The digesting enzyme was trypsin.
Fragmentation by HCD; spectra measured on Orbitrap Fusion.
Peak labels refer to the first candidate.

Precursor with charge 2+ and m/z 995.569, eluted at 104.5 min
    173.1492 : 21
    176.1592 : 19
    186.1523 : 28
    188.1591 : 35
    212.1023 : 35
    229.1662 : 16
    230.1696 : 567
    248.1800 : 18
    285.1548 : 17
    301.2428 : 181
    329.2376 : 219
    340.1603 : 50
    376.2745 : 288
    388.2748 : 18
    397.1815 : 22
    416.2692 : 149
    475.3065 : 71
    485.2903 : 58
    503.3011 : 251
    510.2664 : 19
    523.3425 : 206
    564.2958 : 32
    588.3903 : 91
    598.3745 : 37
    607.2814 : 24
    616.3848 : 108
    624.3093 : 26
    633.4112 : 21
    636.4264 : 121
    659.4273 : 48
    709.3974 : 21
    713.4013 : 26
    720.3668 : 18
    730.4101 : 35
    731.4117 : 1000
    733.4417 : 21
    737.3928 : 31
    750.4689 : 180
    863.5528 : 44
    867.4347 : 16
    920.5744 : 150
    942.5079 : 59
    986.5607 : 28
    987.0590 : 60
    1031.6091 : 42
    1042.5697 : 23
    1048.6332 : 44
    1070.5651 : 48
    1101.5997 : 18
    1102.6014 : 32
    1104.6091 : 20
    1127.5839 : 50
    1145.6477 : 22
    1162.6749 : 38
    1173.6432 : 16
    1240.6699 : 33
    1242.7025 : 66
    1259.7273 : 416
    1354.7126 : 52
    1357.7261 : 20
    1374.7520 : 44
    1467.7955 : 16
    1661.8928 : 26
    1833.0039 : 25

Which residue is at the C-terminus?
K, that is, lysine.

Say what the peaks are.
ion	m/z
y1	376.2745
y2	523.3425
y3	636.4264
y4	750.4689
y5	863.5528
y6	920.5744
y7	1048.6332
y8	1162.6749
y9	1259.7273
y10	1374.7520
y13	1661.8928
b1	329.2376
b2	416.2692
b3	503.3011
b4	616.3848
b5	731.4117
b7	942.5079
b8	1070.5651
b9	1127.5839
b10	1240.6699
b11	1354.7126
b12	1467.7955
y4-NH3	733.4417
y7-NH3	1031.6091
y8-NH3	1145.6477
y9-NH3	1242.7025
y10-NH3	1357.7261
b3-H2O	485.2903
b4-H2O	598.3745
b5-H2O	713.4013
a1	301.2428
a2	388.2748
a3	475.3065
a4	588.3903
a8	1042.5697
precursor-H2O++	986.5607
precursor-NH3++	987.0590
int(PN)	212.1023
int(GLN)	285.1548
int(PNQ)	340.1603
int(PNQG)	397.1815
int(PNQGL)	510.2664
int(PNQGLN)	624.3093
whole tag	230.1696

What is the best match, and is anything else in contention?
1. [TMT6plex]-VSSIDPNQGLNLFK[TMT6plex] (99%)

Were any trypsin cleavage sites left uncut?
No missed sites.